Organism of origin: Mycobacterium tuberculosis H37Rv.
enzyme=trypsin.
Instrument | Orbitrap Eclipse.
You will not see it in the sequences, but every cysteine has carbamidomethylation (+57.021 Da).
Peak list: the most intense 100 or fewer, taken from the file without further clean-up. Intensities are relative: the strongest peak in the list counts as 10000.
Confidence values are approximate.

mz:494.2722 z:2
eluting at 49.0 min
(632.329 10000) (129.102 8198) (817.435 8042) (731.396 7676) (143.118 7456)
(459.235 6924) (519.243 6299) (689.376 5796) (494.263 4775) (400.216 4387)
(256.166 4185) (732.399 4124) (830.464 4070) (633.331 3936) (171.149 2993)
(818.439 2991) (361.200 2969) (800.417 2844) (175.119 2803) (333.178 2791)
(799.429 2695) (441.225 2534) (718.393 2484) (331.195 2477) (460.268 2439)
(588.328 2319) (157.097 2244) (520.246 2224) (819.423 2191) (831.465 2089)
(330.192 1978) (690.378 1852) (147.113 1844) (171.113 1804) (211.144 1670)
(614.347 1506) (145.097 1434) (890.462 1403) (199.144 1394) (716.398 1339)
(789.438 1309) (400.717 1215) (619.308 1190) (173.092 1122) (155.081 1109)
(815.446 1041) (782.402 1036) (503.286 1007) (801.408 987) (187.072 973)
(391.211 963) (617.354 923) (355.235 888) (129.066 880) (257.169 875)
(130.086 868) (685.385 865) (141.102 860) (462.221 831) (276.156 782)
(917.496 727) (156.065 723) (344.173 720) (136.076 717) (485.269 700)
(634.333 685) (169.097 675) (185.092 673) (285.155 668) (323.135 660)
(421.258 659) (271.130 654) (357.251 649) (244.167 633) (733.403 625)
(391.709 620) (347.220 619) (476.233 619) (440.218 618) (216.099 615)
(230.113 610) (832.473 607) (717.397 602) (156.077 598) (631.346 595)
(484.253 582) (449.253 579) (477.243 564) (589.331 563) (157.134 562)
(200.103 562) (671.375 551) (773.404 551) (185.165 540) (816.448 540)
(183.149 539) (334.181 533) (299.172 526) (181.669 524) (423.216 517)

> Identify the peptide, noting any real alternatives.
* AVQTQVWR, 99%

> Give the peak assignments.
m/z 143.12: a2
m/z 171.11: b2
m/z 175.12: y1
m/z 299.17: b3
m/z 344.17: y2-NH3
m/z 361.20: y2
m/z 400.22: b4
m/z 460.27: y3
m/z 485.27: parent-H2O(2+)
m/z 588.33: y4
m/z 589.33: y4 13C
m/z 689.38: y5
m/z 690.38: y5 13C
m/z 799.43: y6-H2O
m/z 800.42: y6-NH3
m/z 817.44: y6
m/z 818.44: y6 13C
Likely interfering peptide: GVVVIGEGEK, 2+, precursor 493.78. Ions: y1 147.11, b2 157.10, b3 256.17, y2 276.16, y3 333.18, b4 355.24, y4 462.22, y5 519.24, y6 632.33, y7 731.40, y8 830.46